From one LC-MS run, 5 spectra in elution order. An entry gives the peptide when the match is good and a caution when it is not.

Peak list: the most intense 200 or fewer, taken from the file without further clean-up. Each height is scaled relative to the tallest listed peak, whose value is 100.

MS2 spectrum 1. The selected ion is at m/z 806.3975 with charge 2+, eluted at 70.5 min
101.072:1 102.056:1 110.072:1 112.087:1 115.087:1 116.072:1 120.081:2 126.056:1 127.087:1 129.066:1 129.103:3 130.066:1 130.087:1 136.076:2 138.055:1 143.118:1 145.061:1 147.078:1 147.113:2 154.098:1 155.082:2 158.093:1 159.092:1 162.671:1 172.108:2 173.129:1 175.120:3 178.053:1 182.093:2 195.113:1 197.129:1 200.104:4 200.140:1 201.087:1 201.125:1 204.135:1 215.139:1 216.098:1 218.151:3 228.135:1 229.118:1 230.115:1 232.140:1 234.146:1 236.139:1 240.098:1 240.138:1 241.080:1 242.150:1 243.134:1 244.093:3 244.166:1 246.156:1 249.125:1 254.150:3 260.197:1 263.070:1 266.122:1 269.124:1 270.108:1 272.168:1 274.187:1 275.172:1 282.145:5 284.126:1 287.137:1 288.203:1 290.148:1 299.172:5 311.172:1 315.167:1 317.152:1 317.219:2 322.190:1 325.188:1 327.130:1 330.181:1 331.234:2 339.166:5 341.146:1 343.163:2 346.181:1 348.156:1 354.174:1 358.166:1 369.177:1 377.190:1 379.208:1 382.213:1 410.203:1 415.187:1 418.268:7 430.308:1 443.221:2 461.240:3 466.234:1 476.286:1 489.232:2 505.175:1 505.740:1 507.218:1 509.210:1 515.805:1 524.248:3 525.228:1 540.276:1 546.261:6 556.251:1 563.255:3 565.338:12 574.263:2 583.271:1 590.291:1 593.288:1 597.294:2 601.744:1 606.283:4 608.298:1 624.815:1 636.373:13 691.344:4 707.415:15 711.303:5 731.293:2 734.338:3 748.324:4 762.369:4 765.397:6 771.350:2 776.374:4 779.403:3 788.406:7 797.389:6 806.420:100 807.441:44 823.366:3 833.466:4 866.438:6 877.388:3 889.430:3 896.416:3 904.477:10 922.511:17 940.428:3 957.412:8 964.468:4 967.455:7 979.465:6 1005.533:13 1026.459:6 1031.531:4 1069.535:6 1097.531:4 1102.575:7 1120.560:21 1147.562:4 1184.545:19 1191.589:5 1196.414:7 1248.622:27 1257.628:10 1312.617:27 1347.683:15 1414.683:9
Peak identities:
- 101.072: a1
- 120.081: immonium F
- 129.103: y1-H2O
- 130.087: y1-NH3
- 147.113: y1
- 172.108: a2
- 182.093: b2-H2O
- 200.104: b2
- 200.140: y2-H2O
- 201.125: y2-NH3
- 218.151: y2
- 228.135: internal-AVG
- 244.093: internal-GAD
- 269.124: internal-NTA-H2O
- 282.145: b3-NH3
- 287.137: internal-NTA
- 299.172: b3
- 331.234: y3
- 339.166: b4-NH3
- 343.163: internal-VGAD
- 410.203: b5-NH3
- 418.268: y4
- 524.248: b6-H2O
- 525.228: b6-NH3
- 565.338: y5
- 636.373: y6
- 707.415: y7
- 797.389: precursor-NH3 2+
- 904.477: y9-H2O
- 922.511: y9
- 957.412: b10-H2O
- 1005.533: y10-CH4SO
- 1069.535: y10
- 1120.560: y11-CH4SO
- 1248.622: y13-CH4SO
- 1312.617: y13
Proposed sequence: QAVGADM[Oxidation]NTAAFSLAK isolated at M+1 (99%)
Calculated mass: 1609.7770 Da
Source protein: V-type ATPase, D subunit protein (BN1205_088690, B9Q1M4)
Residues: 54-69
Precursor neutral mass: 1610.780 Da (M+1 peak)

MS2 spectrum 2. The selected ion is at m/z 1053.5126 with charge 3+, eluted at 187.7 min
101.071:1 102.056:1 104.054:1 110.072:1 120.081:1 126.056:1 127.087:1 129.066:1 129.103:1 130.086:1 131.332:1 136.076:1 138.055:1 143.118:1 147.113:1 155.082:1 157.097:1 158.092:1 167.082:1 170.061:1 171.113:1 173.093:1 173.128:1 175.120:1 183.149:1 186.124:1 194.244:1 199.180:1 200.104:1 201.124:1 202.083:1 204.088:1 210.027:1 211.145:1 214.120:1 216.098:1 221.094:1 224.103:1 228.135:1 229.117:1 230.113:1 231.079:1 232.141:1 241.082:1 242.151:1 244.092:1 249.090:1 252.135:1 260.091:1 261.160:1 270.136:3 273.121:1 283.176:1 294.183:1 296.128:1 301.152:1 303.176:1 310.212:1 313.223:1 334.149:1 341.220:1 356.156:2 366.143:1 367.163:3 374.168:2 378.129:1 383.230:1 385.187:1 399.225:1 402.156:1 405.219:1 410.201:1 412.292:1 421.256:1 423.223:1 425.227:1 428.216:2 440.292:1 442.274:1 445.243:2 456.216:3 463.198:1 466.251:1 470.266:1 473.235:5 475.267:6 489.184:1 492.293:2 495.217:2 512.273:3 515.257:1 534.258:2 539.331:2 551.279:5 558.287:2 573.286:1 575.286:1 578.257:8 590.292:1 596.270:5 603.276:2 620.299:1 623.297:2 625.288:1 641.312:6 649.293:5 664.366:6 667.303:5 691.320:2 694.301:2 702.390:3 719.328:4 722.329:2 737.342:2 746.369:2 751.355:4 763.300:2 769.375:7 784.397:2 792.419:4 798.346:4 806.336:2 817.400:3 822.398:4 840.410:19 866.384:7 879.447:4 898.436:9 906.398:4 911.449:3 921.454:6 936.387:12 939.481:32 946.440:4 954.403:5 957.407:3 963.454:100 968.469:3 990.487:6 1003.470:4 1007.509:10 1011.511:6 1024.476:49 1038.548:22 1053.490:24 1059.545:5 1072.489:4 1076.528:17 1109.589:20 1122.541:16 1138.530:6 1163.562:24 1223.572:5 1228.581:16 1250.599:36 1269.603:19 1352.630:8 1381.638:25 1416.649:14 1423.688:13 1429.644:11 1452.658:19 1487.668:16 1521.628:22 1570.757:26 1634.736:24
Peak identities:
- 101.071: immonium Q
- 102.056: immonium E
- 104.054: immonium M
- 120.081: immonium F
- 127.087: internal-PG-CO
- 129.066: internal-AG
- 143.118: internal-AV-CO
- 155.082: internal-PG
- 158.092: y1-NH3
- 171.113: internal-AV
- 173.093: internal-AT
- 173.128: internal-SL-CO
- 175.120: y1
- 183.149: internal-LP-CO
- 200.104: internal-QA
- 201.124: internal-SL
- 211.145: internal-LP
- 216.098: internal-DQ-CO
- 230.113: internal-QT
- 232.141: y2
- 242.151: a3
- 244.092: internal-DQ
- 252.135: b3-H2O
- 301.152: internal-QTA
- 303.176: y3
- 341.220: internal-AVVA
- 367.163: internal-PPGD
- 383.230: b4
- 428.216: internal-EQAV
- 445.243: internal-SLPF
- 475.267: y5
- 495.217: internal-PPGDQ
- 512.273: b5
- 573.286: y11-H2O 2+
- 590.292: y6
- 596.270: internal-PPGDQT
- 623.297: b6-H2O
- 641.312: b6
- 691.320: y13 2+
- 719.328: y7
- 751.355: b7-H2O
- 769.375: b7
- 822.398: b8-H2O
- 840.410: b8
- 866.384: y8
- 921.454: b9-H2O
- 939.481: b9
- 946.440: y9-NH3
- 963.454: y9
- 1024.476: y20 2+
- 1038.548: b10
- 1076.528: y10
- 1109.589: b11
- 1163.562: y11
- 1250.599: y12
- 1381.638: y13
- 1452.658: y14
Proposed sequence: PATLEEQAVVAPPGDQTAMSSLPFEDTAAGR isolated at M+2 (99%)
Calculated mass: 3155.5081 Da
Source protein: Putative transmembrane protein (BN1205_014450, A0A0F7UNE5)
Residues: 2-32
Precursor neutral mass: 3157.516 Da (M+2 peak)

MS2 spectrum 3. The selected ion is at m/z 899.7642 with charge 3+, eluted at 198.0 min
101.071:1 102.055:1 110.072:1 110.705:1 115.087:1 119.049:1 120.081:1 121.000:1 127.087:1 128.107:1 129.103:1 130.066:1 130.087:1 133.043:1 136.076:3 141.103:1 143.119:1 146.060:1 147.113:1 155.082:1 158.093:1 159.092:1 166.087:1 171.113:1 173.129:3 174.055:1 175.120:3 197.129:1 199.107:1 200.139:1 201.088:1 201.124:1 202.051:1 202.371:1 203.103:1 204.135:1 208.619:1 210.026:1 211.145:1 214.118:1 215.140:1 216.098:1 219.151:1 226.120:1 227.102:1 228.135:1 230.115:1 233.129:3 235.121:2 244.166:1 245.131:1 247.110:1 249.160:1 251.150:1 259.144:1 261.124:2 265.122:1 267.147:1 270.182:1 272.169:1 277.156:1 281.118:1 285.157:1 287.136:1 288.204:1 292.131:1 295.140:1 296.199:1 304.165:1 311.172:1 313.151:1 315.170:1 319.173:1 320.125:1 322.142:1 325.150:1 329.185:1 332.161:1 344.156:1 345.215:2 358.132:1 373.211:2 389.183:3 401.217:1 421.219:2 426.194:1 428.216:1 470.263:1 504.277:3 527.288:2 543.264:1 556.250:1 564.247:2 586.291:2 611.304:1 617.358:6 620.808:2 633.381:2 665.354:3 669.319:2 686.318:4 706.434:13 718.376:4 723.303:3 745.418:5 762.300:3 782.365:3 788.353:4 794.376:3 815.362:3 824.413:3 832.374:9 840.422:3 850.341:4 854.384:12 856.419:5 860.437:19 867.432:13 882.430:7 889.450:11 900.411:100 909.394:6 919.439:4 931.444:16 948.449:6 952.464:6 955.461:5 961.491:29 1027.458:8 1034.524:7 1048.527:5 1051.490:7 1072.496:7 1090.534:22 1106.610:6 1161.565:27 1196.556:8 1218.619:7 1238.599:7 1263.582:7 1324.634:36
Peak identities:
- 101.071: immonium Q
- 102.055: immonium E
- 110.072: immonium H
- 136.076: immonium Y
- 158.093: y1-NH3
- 173.129: internal-SL-CO
- 175.120: y1
- 201.088: internal-AE
- 201.124: internal-SL
- 287.136: y2-NH3
- 304.165: y2
- 358.132: b4
- 373.211: y6 2+
- 421.219: internal-PHVS
- 504.277: y4
- 617.358: y5
- 686.318: b13 2+
- 745.418: y6
- 794.376: b15-H2O 2+
- 860.437: y7
- 961.491: y8
- 1090.534: y9
- 1161.565: y10
- 1196.556: b22 2+
- 1324.634: y11
Proposed sequence: GDNASYMPHVSLVYAETDQLSLER isolated at M+2 (90%)
Calculated mass: 2694.2595 Da
Source protein: Cyclic phosphodiesterase-like protein (BN1205_002050, B6KHI8)
Residues: 206-229
Precursor neutral mass: 2696.271 Da (M+2 peak)

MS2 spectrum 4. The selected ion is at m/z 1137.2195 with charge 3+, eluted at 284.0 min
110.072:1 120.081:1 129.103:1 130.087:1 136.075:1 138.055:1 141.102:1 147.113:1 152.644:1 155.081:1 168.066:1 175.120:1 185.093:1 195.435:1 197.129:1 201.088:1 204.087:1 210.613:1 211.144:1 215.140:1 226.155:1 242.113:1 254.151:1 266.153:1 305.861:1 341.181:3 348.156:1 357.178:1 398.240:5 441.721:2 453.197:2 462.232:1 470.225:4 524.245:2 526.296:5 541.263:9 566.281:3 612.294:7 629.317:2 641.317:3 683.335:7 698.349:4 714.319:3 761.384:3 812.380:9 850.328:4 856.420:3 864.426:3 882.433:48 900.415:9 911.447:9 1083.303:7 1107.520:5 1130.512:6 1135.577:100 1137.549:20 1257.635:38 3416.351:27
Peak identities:
- 110.072: immonium H
- 120.081: immonium F
- 136.075: immonium Y
- 175.120: y1
- 185.093: b2-H2O
- 348.156: b3-H2O
- 453.197: b4
- 462.232: y4
- 524.245: y9 2+
- 566.281: b5
- 629.317: y11 2+
- 714.319: y6
- 900.415: y8
- 1257.635: y11
Proposed sequence: TTYSLQC[Carbamidomethyl]LGLLGESM[Oxidation]PAAIEPLFSVHDESAR isolated at M+1 (45%) or TTYSLQ[Deamidated]C[Carbamidomethyl]LGLLGESM[Oxidation]PAAIEPLFSVHDESAR (15%)
A deamidated peptide is hard to tell from a heavier isotope of the unmodified one.
Precursor neutral mass: 3408.637 Da (M+1 peak)

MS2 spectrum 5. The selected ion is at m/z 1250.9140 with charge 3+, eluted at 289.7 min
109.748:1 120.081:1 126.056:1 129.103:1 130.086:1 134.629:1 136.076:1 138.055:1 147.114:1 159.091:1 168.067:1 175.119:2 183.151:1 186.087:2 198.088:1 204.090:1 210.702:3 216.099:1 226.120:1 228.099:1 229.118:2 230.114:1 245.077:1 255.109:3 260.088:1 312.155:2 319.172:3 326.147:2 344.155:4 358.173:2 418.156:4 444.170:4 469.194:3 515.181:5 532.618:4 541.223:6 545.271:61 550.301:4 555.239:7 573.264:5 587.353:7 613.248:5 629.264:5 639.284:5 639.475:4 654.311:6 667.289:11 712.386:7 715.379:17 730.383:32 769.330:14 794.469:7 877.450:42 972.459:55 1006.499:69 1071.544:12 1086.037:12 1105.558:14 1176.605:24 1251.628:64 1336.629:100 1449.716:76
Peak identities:
- 120.081: immonium F
- 175.119: y1
- 186.087: b3
- 216.099: y4-NH3 2+
- 229.118: internal-DL
- 230.114: internal-ASA
- 245.077: internal-DE
- 255.109: b4-H2O
- 260.088: internal-SGD
- 312.155: internal-PDV
- 319.172: y3
- 326.147: b5-H2O
- 344.155: b5
- 545.271: y5
- 555.239: internal-PDVNE
- 654.311: internal-PDVNEV
- 730.383: y7
- 877.450: y8
- 1006.499: y9
- 1105.558: y10
- 1176.605: y11
- 1336.629: y12
- 1449.716: y13
Proposed sequence: GGASASGDASDLSPDVNEVDLDEVLC[Carbamidomethyl]AVEFGKPESGR isolated at M+1 (85%)
Calculated mass: 3748.7010 Da
Source protein: DNA mismatch repair protein, putative (BN1205_073500, B9QB13)
Residues: 8-44
Precursor neutral mass: 3749.720 Da (M+1 peak)

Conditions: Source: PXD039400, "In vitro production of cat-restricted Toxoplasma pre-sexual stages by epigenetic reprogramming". Species in the dataset: Homo sapiens and Toxoplasma gondii RH. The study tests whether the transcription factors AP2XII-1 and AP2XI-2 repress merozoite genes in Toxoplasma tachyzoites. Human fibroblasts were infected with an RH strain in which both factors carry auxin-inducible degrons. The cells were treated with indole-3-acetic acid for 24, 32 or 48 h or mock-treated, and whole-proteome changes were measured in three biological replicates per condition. The sample: strain: RH AP2XII-1 mAID / AP2XI-2 mAID; material: infected human foreskin fibroblast cells; genotype: AP2XII-1 and AP2XI-2 conditional double knockdown (auxin-inducible degron); treatment: indole-3-acetic acid (AP2 depletion); time: 48 h; medium: DMEM with 10% fetal bovine serum. Cleaved with trypsin. The peptides were measured on Q Exactive HF.